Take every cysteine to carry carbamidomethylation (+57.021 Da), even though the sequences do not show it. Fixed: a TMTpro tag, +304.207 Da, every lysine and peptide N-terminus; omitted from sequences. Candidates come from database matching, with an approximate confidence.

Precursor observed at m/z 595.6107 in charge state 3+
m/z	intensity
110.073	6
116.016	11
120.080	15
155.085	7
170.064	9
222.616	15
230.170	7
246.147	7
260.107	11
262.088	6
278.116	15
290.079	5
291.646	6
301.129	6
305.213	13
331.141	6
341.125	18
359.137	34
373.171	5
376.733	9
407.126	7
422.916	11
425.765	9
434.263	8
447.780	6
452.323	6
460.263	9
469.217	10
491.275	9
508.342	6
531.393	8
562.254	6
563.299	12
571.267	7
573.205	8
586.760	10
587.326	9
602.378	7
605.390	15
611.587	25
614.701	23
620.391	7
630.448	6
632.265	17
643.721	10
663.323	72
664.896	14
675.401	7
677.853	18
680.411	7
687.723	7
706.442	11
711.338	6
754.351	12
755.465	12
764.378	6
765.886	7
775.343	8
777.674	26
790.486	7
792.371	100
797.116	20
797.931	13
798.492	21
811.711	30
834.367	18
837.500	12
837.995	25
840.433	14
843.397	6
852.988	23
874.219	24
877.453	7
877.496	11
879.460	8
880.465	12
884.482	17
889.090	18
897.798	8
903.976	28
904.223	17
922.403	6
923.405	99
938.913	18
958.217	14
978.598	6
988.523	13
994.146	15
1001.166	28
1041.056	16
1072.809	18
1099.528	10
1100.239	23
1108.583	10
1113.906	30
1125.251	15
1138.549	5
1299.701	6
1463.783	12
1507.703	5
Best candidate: ENDEMPTCLLCV
Confidence: 80%
Ions assigned: 260.107 [y2-H2O], 278.116 [y2], 305.213 [tag ion], 341.125 [int. PTC-H2O], 359.137 [int. PTC], 663.323 [b3], 775.343 [b4-NH3], 792.371 [b4], 923.405 [b5], 1507.703 [b10]

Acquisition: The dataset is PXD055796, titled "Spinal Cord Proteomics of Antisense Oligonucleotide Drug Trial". Biological source: Homo sapiens. Experimental condition: run type: fraction series; material: spinal cord tissue; extract: high-pH reversed-phase peptide fraction; fraction: 49. The digestion used trypsin. The mass spectrometer used was Orbitrap Astral, with HCD as the fragmentation method.